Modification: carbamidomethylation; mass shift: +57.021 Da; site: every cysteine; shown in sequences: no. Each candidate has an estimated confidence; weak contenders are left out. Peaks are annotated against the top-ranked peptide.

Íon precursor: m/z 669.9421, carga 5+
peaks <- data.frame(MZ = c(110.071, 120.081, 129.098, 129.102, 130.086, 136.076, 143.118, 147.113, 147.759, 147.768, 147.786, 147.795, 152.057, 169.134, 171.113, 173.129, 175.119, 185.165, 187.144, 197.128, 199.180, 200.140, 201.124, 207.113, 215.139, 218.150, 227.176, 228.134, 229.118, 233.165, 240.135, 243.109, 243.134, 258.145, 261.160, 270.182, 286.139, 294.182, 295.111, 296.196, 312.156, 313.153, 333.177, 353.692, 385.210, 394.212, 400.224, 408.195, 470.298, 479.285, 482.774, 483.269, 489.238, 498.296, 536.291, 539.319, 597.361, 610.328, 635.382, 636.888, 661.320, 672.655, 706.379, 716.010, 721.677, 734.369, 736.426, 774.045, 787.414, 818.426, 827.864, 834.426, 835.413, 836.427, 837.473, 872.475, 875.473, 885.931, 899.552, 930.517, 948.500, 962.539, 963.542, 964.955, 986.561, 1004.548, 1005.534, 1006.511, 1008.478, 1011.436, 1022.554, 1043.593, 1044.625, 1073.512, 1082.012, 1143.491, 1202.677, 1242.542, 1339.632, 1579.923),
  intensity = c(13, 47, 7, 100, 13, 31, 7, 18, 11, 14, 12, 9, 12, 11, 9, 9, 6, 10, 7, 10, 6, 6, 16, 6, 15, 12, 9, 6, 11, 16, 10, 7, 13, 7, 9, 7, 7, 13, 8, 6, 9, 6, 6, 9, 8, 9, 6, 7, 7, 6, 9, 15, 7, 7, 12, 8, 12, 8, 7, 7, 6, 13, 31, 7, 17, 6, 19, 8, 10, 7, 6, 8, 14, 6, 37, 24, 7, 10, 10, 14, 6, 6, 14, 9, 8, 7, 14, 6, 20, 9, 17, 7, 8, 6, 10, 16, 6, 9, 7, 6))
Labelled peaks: no ion series assigned
Peptide call: no confident match
Precursor neutral mass: 3344.674 Da

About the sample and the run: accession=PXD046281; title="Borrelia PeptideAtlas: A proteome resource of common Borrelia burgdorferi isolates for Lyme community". Sample origin: Borreliella burgdorferi. Proteome resource for common Borrelia burgdorferi isolates, built from total proteome, secretome and membrane proteome datasets of laboratory and infective isolates grown under different conditions. These runs cover B31 in stationary phase, surface-biotinylated membrane proteome of B31-5A4, and a high pH fractionated total proteome of B31-5A4. The sample: run type: fraction series; strain: B31-5A4; extract: total proteome, high pH reversed-phase fractionation; fraction: fraction 7.